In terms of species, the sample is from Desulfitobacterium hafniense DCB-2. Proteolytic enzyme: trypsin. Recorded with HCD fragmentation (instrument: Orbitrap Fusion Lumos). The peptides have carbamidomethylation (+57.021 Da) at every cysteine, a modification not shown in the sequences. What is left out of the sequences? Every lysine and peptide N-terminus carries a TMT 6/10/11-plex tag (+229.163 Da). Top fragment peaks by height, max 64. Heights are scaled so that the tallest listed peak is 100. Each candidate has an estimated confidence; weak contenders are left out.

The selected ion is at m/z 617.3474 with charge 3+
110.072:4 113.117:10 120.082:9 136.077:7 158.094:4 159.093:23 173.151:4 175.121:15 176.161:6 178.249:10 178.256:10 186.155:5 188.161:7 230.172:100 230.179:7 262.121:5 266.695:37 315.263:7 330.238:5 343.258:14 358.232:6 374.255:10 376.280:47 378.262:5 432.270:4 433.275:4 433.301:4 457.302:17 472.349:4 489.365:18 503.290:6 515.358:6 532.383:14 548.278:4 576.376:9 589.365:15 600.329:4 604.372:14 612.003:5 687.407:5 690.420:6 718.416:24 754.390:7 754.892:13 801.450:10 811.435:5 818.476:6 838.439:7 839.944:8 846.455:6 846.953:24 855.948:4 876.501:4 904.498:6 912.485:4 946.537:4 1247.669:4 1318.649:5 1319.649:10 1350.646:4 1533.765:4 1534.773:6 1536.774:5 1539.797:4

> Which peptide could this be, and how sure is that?
1) LNFNWQNGDKR, very strong

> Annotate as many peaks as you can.
175.121 (y1), 532.383 (y2), 266.695 (y2++), 818.476 (y5), 946.537 (y6), 754.390 (y10++), 343.258 (b1), 457.302 (b2), 604.372 (b3), 718.416 (b4), 904.498 (b5), 1318.649 (b9), 158.094 (y1-NH3), 515.358 (y2-NH3), 687.407 (y4-NH3), 801.450 (y5-NH3), 315.263 (a1), 576.376 (a3), 690.420 (a4), 876.501 (a5), 120.082 (F immonium), 159.093 (W immonium), 230.172 (tag ion)

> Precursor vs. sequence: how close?
The calculated m/z comes out at 617.3406, for an error of +11.0 ppm.

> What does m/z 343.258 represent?
The signal at m/z 343.258 is annotated b1: the first residue (L), charge 1+.